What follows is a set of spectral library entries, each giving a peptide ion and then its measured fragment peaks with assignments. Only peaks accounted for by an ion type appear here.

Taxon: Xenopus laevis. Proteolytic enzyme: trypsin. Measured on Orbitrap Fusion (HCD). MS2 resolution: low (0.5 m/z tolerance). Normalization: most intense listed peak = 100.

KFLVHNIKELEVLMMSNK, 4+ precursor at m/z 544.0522
129.06: 75 = y1-H2O
147.15: 35 = y1
261.14: 25 = y2
348.16: 44 = y3
370.38: 15 = b6^2
479.20: 75 = y4
480.28: 23 = y4 M+1
546.43: 15 = b9-H2O^2
610.25: 100 = y5
611.34: 42 = y5 M+1
625.22: 15 = b5
667.60: 17 = b11-H2O^2
676.54: 32 = b11^2
723.31: 32 = y6
726.03: 49 = b12^2
822.34: 7 = y7
835.54: 11 = b7-NH3
852.44: 11 = b7
933.50: 4 = y8-H2O
963.54: 11 = b8-NH3
964.52: 7 = b8-NH3 M+1
980.66: 6 = b8
1046.53: 3 = y9-H2O
1109.64: 5 = b9
1351.80: 1 = b11
1450.84: 2 = b12
Confidence in the match: firm

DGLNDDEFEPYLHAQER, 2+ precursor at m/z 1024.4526
136.11: 14 = immonium Y
175.17: 27 = y1
268.13: 10 = b3-H2O
432.10: 17 = y3
503.28: 22 = y4
622.28: 13 = y5-H2O
640.36: 17 = y5
872.89: 20 = b15^2 or y14-H2O^2
1013.46: 100 = y8
1014.48: 62 = y8 M+1
1142.47: 36 = y9
1143.51: 15 = y9 M+1
1408.47: 9 = b12
1533.83: 7 = y12
1545.48: 9 = b13
1762.85: 4 = y14
Confidence in the match: firm

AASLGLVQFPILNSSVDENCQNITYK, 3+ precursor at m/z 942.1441
136.05: 28 = immonium Y
147.15: 38 = y1
230.17: 19 = b3
310.10: 33 = y2
315.21: 20 = a4
343.22: 18 = b4
411.18: 94 = y3
412.08: 29 = y3 M+1
495.24: 37 = b6-H2O
513.29: 31 = b6
594.33: 26 = b7-H2O
612.36: 30 = b7
638.36: 28 = y5
723.45: 19 = b8-NH3
740.42: 33 = b8
869.43: 53 = y7
870.56: 33 = y7 M+1
887.48: 71 = b9
888.52: 38 = b9 M+1
983.45: 44 = y8
1043.17: 34 = y18^2
1097.51: 24 = b11
1112.46: 23 = y9
1227.58: 100 = y10
1228.57: 97 = y10 M+1
1342.09: 11 = y24^2
1413.54: 29 = y12
1414.64: 25 = y12 M+1
1500.70: 8 = y13
1614.68: 9 = y14
1727.69: 9 = y15
1728.72: 8 = y15 M+1
Confidence in the match: firm

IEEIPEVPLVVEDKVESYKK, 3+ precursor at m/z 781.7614
129.06: 56 = y1-H2O
136.12: 42 = immonium Y
147.04: 18 = y1
215.20: 60 = a2
243.07: 81 = b2
372.11: 87 = b3
373.19: 14 = b3 M+1
457.20: 16 = a4
620.33: 19 = y16^3
767.57: 81 = y13^2
817.03: 41 = y14^2
881.61: 22 = y15^2 or y7
930.09: 100 = y16^2
978.53: 14 = y8-H2O
1125.47: 15 = y9
1126.45: 9 = y9 M+1
1224.59: 32 = y10
1225.68: 15 = y10 M+1
1323.68: 8 = y11
1329.71: 7 = b12-H2O
1533.83: 48 = y13
1534.76: 43 = y13 M+1
1614.91: 2 = y14-H2O
1632.91: 2 = y14
Confidence in the match: firm